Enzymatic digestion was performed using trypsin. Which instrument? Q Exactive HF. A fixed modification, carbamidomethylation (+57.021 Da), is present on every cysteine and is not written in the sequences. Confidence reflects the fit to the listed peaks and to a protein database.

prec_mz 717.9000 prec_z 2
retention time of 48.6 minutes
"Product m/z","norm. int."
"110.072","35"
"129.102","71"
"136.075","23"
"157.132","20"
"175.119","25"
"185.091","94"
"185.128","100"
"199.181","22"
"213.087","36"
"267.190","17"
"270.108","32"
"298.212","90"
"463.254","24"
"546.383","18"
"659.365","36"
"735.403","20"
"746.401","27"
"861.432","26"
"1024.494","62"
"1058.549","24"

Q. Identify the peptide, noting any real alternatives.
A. IAIIYDSPVTNTK 0.90

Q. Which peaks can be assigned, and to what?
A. 185.128: b2 | 185.091: internal SP | 298.212: b3 | 129.102: y1-H2O | 1024.494: y9 | 659.365: y6 | 746.401: y7 | 861.432: y8 | 463.254: y4 | 136.075: Imm-Y | 157.132: a2

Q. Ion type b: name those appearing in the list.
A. b2 and b3.

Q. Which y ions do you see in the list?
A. y4, y6, y7, y8 and y9.

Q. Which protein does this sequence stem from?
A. Acyl-CoA synthetase short-chain family member 3, mitochondrial (ACSS3, Q9H6R3), residues 129 to 141.

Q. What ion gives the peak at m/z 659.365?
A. m/z 659.365 is assigned as y6, that is, the last 6 residues (PVTNTK), charge 1+.